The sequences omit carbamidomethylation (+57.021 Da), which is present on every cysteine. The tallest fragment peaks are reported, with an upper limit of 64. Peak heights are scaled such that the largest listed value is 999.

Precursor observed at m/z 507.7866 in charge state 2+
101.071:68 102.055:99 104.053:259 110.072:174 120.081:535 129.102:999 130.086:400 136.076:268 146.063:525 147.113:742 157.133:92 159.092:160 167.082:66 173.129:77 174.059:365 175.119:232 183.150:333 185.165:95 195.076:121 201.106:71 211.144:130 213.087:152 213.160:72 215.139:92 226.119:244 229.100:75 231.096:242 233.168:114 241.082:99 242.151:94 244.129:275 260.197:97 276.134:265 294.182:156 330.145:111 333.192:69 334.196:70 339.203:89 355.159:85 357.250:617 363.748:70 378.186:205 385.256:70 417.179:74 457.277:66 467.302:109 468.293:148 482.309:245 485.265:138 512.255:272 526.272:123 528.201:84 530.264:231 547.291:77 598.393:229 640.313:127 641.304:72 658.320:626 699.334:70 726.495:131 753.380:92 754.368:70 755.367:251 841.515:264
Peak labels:
- y1, 147.113
- y2, 260.197
- y3, 357.250
- y5, 598.393
- y6, 726.495
- y6++, 363.748
- y7, 841.515
- b1, 174.059
- b3, 417.179
- b4, 530.264
- b5, 658.320
- b6, 755.367
- b6++, 378.186
- y1-H2O, 129.102
- y1-NH3, 130.086
- b4-H2O, 512.255
- b5-H2O, 640.313
- b5-NH3, 641.304
- a1, 146.063
- int(PI-CO), 183.150
- int(PI), 211.144
- int(QP), 226.119
- int(LQ), 242.151
- int(DK), 244.129
- int(LQP), 339.203
- imm. Q, 101.071
- imm. M, 104.053
Call: (+42.01)-MDKLQPIK [high]
PTMs: acetylation on the N-terminus | Calculated monoisotopic mass: 1013.5580 Da | Precursor error: +0.7 ppm | Cleavages seen: 7 of 7 | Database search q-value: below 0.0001 | Protein match: Small ribosomal subunit protein eS28 (DPMN_082089, A0A9D3Y9P8) | Protein positions: 1-8 | Observed mass: 1013.559 Da | Stretches of unproven order: none

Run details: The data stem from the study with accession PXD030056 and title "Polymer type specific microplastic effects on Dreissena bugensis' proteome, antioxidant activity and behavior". Sample organism: Dreissena rostriformis bugensis. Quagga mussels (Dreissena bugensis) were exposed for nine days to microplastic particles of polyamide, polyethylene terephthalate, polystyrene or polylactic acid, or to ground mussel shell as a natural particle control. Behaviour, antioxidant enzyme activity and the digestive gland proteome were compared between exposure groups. Sample conditions: material: digestive gland. Protein cleavage by trypsin. Instrument used: Q Exactive HF-X.